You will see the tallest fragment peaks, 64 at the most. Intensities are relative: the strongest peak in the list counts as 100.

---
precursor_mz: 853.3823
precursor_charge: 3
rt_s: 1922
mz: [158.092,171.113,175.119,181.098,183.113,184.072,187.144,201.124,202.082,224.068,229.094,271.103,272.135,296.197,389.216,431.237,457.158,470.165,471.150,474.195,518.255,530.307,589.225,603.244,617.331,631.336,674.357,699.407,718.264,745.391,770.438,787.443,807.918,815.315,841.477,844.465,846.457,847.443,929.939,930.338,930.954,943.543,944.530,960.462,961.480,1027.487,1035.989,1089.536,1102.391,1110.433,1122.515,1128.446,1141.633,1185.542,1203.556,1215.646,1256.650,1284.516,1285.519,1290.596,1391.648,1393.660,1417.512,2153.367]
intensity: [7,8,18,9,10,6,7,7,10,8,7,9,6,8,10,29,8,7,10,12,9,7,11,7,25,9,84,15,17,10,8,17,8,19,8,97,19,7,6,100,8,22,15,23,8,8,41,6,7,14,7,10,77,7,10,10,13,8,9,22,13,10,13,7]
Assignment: GGNSGDPDEDRSDDPTVGIGSVAAGGR (prob. 99%)
PTMs: none; Mass error: -1.0 ppm; Matched intensity: 49%; Species: Madurella mycetomatis; Stretches of unproven order: G1-N3, S4-D6, P7-D10, R11-D13, P15-V17, A23-G26
Marked peaks: 844.47 [y10+] | 674.36 [y8+] | 1141.63 [y13+] | 1035.99 [y21++] | 431.24 [y5+] | 617.33 [y7+] | 175.12 [y1+] | 787.44 [y9+] | 1417.51 [b14+] | 1256.65 [y14+] | 474.20 [DRSD internal] | 471.15 [b6-NH3+] | 202.08 [NS internal] | 807.92 [y17++] | 171.11 [GI internal] | 457.16 [DPDE internal] | 229.09 [b3+] | 158.09 [y1-NH3+] | 470.17 [b6-H2O+] | 530.31 [y6+] | 272.14 [y3-NH3+] | 184.07 [NS-H2O internal]
Likely also present: VTLTSNENTNIEVDR (2+, m/z 852.92): 201.12 [b2+] | 389.22 [y3+] | 518.26 [y4+] | 960.46 [b9+] | 1203.56 [y10+] | 1290.60 [y11+] | 1391.65 [y12+]

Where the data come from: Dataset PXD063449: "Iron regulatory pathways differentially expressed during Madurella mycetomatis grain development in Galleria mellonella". The sample comes from Madurella mycetomatis. Experimental condition: strain: MM55; material: mycelia; treatment: iron limitation; time: 7 days; medium: iron-deplete yeast nitrogen base with glucose and glutamine, pH 6.5; extract: SDS lysate, FASP tryptic digest. Proteins were subjected to digestion with trypsin. Acquisition details: instrument Q Exactive, fragmentation HCD.